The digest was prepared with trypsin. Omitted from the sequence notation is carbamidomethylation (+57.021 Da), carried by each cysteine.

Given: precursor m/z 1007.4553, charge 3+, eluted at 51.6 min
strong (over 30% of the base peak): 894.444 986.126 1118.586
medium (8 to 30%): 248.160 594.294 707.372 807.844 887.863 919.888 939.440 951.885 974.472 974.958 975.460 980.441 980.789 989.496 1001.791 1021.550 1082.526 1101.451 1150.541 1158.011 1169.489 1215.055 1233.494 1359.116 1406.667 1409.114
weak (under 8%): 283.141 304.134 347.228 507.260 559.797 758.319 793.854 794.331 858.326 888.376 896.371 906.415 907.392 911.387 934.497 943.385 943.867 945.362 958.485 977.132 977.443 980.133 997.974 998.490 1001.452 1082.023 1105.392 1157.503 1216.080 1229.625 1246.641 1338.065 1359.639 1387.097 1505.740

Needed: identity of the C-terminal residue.
K, that is, lysine.

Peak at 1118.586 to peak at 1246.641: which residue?
The match is glutamine (Q): gap 128.055, residue mass 128.059.

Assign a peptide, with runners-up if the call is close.
GM[Oxidation]VCQEHSCKPGQVCQPSGGILSCVTK
Probability: 0.99

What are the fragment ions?
1118.586 = y(11), 986.126 = precursor-CH4SO+++, 894.444 = y(17)++, 1406.667 = y(13), 951.885 = b(16)++, 1001.791 = precursor-NH3+++, 248.160 = y(2), 1150.541 = y(21)++, 1233.494 = b(10), 807.844 = b(14)++, 594.294 = y(5), 1215.055 = y(22)++, 939.440 = y(25)+++, 707.372 = y(6), 1021.550 = y(10), 887.863 = b(15)++, 1158.011 = b(21)++ iso1, 1169.489 = b(10)-CH4SO, 1359.116 = y(24)++, 858.326 = b(7), 1505.740 = y(14), 1246.641 = y(12), 1082.023 = y(20)++, 958.485 = y(18)++, 906.415 = y(24)+++, 934.497 = y(9), 1229.625 = y(12)-NH3, 758.319 = b(13)++, 283.141 = int(PGQ), 1387.097 = b(25)++, 347.228 = y(3), 1157.503 = b(21)++, 1105.392 = b(9), 507.260 = y(4), 1001.452 = precursor-H2O+++, 945.362 = b(8), 943.385 = b(16)-NH3++, 559.797 = y(11)++, 304.134 = b(3)